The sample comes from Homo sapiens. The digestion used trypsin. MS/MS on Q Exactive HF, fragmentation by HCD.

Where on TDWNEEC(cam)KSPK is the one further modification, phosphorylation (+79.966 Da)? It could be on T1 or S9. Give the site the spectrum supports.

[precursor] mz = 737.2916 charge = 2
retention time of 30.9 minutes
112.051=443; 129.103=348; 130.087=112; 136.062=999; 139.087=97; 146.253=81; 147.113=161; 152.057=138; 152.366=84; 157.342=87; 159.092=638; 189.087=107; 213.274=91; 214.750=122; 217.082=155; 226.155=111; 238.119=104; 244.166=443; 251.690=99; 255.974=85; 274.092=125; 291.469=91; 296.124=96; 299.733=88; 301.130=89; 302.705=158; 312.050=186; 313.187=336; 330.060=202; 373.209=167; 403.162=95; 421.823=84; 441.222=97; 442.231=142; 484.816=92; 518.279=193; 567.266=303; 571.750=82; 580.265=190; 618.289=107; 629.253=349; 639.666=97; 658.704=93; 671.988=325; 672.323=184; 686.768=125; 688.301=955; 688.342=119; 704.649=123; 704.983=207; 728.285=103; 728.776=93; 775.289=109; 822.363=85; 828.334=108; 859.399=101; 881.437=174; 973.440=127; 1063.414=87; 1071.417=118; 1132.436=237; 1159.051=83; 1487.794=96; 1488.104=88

b_2 at 217.082, y_9^2 at 629.253 and y_10^2 at 686.768 can be matched with the modification on S9, but not with it on T1. Localized to S9: TDWNEEC(cam)KS(ph)PK.

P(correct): 99%
Fragment annotation: y_1-H2O (129.10); y_1-NH3 (130.09); y_1 (147.11); imm. W (159.09); a_2 (189.09); b_2 (217.08); y_2-H2O (226.16); y_2 (244.17); internal WN (301.13); y_3-H3PO4 (313.19); b_3 (403.16); y_9-H3PO4^2 (580.27); y_9^2 (629.25); y_10^2 (686.77); precursor-H3PO4^2 (688.30); precursor-H2O^2 (728.29); precursor-NH3^2 (728.78); b_6 (775.29); y_6 (828.33); y_7-H3PO4 (859.40); y_8-H3PO4 (973.44); b_8 (1063.41); y_8 (1071.42); b_9-H3PO4 (1132.44)